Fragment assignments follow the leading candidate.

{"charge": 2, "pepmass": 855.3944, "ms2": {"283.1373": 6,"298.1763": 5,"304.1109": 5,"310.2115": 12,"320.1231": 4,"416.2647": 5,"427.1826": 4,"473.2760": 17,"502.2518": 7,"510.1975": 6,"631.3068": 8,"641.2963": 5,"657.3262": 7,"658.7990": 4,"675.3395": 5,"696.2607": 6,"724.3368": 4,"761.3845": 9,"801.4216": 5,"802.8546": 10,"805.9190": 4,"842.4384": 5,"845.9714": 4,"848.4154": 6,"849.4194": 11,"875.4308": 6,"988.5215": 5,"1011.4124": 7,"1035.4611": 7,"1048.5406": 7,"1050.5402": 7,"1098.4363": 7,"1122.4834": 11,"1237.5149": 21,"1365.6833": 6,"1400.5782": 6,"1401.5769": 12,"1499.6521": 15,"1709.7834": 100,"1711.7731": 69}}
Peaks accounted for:
m/z 416.26: y3 +IQR
m/z 761.38: y6 +SEE
m/z 875.43: y7 +N
m/z 1035.46: y8 +C[Carbamidomethyl]
m/z 1122.48: y9 +S
m/z 1237.51: y10 +D
m/z 1400.58: y11 +Y
m/z 1499.65: y12 +V
m/z 310.21: b3 +PIV
m/z 473.28: b4 +Y
m/z 675.34: b6 +DS
m/z 657.33: b6-H2O
m/z 1709.78: precursor
Putative peptide: PIVYDSC[Carbamidomethyl]NSEEIQR
Probability correct: 99%
Modifications: carbamidomethylation on C7; Formula: C71H112N20O27S; Calculated mass: 1708.7726 Da; Explained intensity: 49%; Bond coverage: 8 of 13; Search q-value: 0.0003; Organism: Homo sapiens; Precursor neutral mass: 1708.774 Da

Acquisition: Source species: Homo sapiens. Proteins were proteolysed with trypsin. Mass spectrometer used: timsTOF Pro. Multiply charged fragments may be listed at their singly charged m/z, since the data were charge-deconvoluted.